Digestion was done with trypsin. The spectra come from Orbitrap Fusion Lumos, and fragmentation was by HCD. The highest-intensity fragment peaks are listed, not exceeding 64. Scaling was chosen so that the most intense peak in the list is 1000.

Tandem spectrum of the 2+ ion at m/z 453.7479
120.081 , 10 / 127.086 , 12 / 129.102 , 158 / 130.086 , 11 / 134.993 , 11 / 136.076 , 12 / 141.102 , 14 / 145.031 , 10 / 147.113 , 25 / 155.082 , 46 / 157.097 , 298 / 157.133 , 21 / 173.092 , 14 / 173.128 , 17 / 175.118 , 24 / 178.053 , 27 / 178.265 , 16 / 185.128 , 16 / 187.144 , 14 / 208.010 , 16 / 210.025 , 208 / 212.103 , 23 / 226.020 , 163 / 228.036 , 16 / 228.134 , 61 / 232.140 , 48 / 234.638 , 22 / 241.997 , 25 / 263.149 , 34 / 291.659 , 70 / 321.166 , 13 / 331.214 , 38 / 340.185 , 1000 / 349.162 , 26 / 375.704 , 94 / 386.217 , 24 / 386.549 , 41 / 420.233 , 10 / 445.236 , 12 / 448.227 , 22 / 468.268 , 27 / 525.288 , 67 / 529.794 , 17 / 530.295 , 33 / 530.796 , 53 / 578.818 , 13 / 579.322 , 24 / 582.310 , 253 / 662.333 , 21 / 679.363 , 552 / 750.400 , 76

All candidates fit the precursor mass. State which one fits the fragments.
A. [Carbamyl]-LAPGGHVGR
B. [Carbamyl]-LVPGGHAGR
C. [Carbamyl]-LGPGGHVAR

Answer: A ([Carbamyl]-LAPGGHVGR). Matching b and y ions: 14 for A, 5 for B and 4 for C.

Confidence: 0.85
Annotation: 127.086 = PG-28 internal, 129.102 = a1, 155.082 = PG internal, 157.097 = b1, 175.118 = y1, 212.103 = PGG internal, 228.134 = b2, 232.140 = y2, 234.638 = y4^2+, 263.149 = y5^2+, 291.659 = y6^2+, 340.185 = y7^2+, 349.162 = PGGH internal, 375.704 = y8^2+, 445.236 = p-17^2+, 448.227 = PGGHV internal, 468.268 = y4, 525.288 = y5, 582.310 = y6, 662.333 = y7-17, 679.363 = y7, 750.400 = y8